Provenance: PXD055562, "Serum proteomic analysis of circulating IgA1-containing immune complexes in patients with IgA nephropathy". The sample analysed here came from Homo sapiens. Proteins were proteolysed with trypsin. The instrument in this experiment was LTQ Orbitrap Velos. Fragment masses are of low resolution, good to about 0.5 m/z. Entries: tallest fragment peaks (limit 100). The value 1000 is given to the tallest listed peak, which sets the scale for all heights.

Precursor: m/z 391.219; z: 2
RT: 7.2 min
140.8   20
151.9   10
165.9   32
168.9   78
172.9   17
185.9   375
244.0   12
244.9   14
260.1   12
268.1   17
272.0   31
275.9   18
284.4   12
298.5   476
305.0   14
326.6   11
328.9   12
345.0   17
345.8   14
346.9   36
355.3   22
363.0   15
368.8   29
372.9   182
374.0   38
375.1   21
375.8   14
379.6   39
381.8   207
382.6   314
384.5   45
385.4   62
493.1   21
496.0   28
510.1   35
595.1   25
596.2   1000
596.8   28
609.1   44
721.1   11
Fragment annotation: y2 +PR (272.0) | y5 +VQP (596.2) | y5++ (298.5) | b3 +GGA (185.9) | b6 +VQP (510.1) | b3-NH3 (168.9) | b6-NH3 (493.1) | parent-H2O++ (381.8)
Sequence: GGAVQPPR [0.55]